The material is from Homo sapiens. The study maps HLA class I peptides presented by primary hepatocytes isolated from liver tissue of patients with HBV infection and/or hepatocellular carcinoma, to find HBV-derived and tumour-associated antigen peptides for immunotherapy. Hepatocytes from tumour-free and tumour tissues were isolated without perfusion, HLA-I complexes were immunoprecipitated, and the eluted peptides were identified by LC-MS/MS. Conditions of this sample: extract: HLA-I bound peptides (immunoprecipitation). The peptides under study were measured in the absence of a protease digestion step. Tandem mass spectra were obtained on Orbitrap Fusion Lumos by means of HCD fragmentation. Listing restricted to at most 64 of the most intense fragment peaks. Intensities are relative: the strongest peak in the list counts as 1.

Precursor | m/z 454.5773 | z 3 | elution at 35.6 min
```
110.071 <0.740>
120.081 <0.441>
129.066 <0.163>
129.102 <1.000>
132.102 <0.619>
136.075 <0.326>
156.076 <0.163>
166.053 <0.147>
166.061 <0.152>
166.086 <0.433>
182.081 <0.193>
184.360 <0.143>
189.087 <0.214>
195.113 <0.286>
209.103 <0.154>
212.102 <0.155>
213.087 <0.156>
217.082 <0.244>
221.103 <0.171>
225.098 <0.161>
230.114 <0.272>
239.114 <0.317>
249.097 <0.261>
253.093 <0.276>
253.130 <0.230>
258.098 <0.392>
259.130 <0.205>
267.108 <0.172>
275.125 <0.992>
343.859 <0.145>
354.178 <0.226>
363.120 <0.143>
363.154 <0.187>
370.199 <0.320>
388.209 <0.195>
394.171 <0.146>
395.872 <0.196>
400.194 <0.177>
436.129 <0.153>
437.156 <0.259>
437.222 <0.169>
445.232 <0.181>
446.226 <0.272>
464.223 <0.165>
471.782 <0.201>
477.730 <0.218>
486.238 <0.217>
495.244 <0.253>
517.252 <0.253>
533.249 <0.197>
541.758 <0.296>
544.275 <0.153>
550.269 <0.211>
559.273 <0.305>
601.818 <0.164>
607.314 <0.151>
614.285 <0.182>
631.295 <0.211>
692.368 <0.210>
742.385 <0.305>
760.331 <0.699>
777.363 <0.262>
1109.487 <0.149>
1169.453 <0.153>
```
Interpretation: HHLENEKTQLI, probability 99%
Modified residues: none | Chemical formula: C59H96N18O19 | Bond coverage: 8 of 10 | Measured neutral mass: 1360.710 Da | Stretches of unproven order: K7-T8
Assignments: 110.071 = H immonium, 132.102 = y1, 259.130 = b4^2+, 275.125 = b2, 370.199 = b3-H2O, 388.209 = b3, 486.238 = b8-H2O^2+, 495.244 = b8^2+, 517.252 = b4, 550.269 = b9-H2O^2+, 559.273 = b9^2+, 631.295 = b5, 760.331 = b6